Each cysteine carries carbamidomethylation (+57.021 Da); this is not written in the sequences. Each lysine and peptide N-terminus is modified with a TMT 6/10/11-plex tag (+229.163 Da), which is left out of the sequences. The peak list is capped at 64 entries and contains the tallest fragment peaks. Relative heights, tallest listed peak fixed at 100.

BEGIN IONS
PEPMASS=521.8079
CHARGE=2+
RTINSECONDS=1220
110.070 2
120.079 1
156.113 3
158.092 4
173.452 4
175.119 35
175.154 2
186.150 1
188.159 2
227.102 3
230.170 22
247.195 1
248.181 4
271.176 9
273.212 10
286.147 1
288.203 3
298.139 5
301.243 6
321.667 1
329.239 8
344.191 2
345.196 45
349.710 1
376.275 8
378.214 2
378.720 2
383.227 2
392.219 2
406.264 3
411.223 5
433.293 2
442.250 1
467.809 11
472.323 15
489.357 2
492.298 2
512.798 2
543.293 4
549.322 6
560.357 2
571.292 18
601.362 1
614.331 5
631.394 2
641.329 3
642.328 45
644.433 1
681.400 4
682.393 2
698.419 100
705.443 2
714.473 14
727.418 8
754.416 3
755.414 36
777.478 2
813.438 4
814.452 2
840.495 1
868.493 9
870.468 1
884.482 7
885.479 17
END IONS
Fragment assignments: y1-NH3 = 158.092, y1 = 175.119, internal PE = 227.102, whole tag = 230.170, y2-NH3 = 271.176, y2 = 288.203, internal PEA = 298.139, b1 = 345.196, y6++ = 349.710, internal PEAL = 411.223, b2 = 442.250, y4 = 472.323, prec-H2O++ = 512.798, a3 = 543.293, b3 = 571.292, y5 = 601.362, a4 = 614.331, b4 = 642.328, y6 = 698.419, a5 = 727.418, b5 = 755.414, b6 = 868.493
Leading candidate: DPEALLR
Reliability: favoured, 65%
Not ruled out: DPEAIIR (outside chance, 35%)
Precursor neutral mass: 1041.601 Da

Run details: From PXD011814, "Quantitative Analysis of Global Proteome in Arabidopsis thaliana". Sample species: Arabidopsis thaliana. Sample conditions: material: seedling. Peptides were produced with trypsin as the protease. Instrument = Q Exactive; fragmentation = HCD.